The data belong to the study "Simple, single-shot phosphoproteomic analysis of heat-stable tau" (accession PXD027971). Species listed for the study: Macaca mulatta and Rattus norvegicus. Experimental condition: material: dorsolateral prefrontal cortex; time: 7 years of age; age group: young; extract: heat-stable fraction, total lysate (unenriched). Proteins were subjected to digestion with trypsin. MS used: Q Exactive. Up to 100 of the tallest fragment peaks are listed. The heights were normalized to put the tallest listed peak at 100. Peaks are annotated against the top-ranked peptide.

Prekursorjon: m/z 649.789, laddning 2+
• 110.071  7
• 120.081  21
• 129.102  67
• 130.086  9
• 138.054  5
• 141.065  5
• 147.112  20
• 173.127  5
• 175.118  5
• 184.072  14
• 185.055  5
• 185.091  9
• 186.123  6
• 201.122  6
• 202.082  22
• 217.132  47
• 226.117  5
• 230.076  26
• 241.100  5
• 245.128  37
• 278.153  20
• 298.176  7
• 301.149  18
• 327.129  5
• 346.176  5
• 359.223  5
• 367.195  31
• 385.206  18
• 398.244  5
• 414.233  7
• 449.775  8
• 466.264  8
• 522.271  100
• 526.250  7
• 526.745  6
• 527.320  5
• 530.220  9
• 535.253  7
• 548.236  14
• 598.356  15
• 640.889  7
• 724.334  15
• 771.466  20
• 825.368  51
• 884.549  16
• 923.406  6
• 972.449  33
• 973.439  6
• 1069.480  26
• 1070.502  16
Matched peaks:
522.271 → y4
129.102 → y1-H2O
825.368 → y7
217.132 → int PF-CO
245.128 → int PF
972.449 → y8
230.076 → b2
202.082 → a2
120.081 → Imm-F
147.112 → y1
278.153 → y2
724.334 → y6
548.236 → int PFTSD
130.086 → y1-NH3
535.253 → y9^2
526.250 → y9-H2O^2
526.745 → y9-NH3^2
327.129 → b3
346.176 → int PFT
Candidates, best first: {"NDPFTSDPFMK": "secure, 99%"}
Monoisotopic mass: 1297.5649 Da | Backbone bonds with an ion: 7 of 10 | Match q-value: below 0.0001 | Protein's organism: Macaca mulatta | Observed mass: 1297.563 Da | Residues whose order the peaks leave open: N1-D2, S6-D7, P8-F9
Likely interfering peptide: GKDLIGVQNLLK [z=2] - b2 186.123, b3 301.149, b4 414.233, b5 527.320, y7 771.466, y8 884.549